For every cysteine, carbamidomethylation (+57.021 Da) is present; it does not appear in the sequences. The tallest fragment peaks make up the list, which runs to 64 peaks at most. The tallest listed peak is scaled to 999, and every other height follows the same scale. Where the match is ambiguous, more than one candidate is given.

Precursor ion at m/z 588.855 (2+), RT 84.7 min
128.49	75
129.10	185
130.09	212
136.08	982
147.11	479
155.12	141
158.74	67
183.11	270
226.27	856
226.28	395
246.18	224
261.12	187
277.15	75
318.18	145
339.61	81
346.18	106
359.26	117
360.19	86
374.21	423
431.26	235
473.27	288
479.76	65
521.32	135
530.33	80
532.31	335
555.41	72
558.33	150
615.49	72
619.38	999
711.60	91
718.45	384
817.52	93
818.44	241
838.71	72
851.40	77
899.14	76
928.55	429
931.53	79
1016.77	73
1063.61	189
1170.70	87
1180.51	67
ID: LYT[-18.0106]VVPYLVK
Certainty: 0.90
Elemental formula: C60H93N11O13
Theoretical neutral mass: 1175.6954 Da
Bonds covered: 8 of 9
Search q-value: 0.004
Source protein: isoleucine--tRNA ligase (CHLRE_16g651750v5, A8J9F3)
Taxon: Chlamydomonas reinhardtii
Neutral mass: 1175.695 Da
Order taken from the database: P6-Y7
Marked peaks:
  147.11 y1
  246.18 y2
  359.26 y3
  619.38 y5
  718.45 y6
  817.52 y7
  1063.61 y9
  532.31 y9++
  277.15 b2
  360.19 b3
  558.33 b5
  818.44 b7
  931.53 b8
  129.10 y1-H2O
  130.09 y1-NH3
  530.33 a5
  155.12 internal-T[-18.0106]V-CO
  183.11 internal-T[-18.0106]V
  261.12 internal-PY
  346.18 internal-YT[-18.0106]V
  374.21 internal-PYL
  473.27 internal-VPYL
  136.08 Y immonium

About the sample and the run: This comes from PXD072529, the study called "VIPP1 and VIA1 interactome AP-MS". The study covers Synechocystis sp. PCC 6803 and Chlamydomonas reinhardtii. Digitonin lysis, anti-VIPP1 (Protein A Dynabeads) or anti-FLAG M2 immunoprecipitation, SDS-PAGE, in-gel reduction, alkylation and trypsin digestion; nano-LC C18 with Orbitrap Exploris 480 FAIMS DDA or Orbitrap Astral DIA. Experimental condition: extract: co-immunoprecipitation eluate, in-gel trypsin digest. The digesting enzyme was trypsin. Fragmentation was carried out by HCD.